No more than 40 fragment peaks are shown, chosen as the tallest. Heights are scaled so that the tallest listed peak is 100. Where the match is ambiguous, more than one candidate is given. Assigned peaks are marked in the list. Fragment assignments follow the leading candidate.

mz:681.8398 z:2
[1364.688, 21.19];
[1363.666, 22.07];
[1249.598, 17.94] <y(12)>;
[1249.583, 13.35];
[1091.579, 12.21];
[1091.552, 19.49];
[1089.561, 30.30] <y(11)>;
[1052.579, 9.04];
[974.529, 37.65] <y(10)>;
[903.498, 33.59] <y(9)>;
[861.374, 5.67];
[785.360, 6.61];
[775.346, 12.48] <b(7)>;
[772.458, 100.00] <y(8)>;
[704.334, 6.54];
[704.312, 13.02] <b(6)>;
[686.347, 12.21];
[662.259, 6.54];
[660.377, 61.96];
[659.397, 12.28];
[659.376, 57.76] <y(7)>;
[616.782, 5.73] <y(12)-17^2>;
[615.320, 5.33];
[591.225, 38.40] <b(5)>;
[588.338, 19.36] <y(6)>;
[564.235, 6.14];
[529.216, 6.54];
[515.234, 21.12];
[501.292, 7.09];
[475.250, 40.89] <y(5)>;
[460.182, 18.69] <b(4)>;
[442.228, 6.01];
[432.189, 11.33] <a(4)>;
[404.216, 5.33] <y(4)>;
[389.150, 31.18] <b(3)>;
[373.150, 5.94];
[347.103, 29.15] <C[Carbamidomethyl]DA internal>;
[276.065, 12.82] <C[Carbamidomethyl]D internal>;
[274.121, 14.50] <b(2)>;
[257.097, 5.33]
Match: LC[Carbamidomethyl]DAMIAIAGEAK
How sure: 0.99
Chemical formula: C57H99N15O19S2 | Calculated mass: 1361.6683 Da | Error: -2.4 ppm | Bonds covered: 9 of 12 | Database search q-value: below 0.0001

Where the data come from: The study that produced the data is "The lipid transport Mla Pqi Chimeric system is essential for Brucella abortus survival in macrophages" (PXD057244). The sample was taken from Brucella abortus. Sample details: material: cell lysate; extract: Strep-tag affinity pull-down of MpcA (MagStrep XT beads). Digestion protease: trypsin. The instrument was timsTOF Pro.